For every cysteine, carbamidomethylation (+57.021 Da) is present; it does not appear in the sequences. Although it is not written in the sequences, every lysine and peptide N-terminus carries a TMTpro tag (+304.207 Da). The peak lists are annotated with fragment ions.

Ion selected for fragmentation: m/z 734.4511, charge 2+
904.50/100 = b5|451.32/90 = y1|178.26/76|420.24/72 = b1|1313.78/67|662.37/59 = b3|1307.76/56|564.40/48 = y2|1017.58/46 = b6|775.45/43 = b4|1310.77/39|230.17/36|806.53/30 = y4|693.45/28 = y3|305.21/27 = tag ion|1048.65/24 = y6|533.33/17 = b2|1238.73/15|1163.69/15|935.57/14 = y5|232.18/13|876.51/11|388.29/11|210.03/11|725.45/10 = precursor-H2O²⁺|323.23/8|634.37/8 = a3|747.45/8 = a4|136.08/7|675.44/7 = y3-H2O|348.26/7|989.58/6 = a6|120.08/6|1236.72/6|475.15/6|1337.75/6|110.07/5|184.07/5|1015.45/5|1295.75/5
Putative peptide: DLELEIK (confidence 0.99)
PTMs: only the fixed ones | Monoisotopic mass: 1466.8841 Da | Precursor mass error: +2.4 ppm | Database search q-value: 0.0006 | Protein: Nebulette (Nebl, B7ZCI2) | Order taken from the database: none

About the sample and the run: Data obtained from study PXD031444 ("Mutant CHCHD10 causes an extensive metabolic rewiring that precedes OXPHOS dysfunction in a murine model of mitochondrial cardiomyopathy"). Source organism: Mus musculus. Recorded for this sample: material: heart. The peptides result from digestion with trypsin. Instrument and fragmentation method: Orbitrap Fusion Lumos, HCD.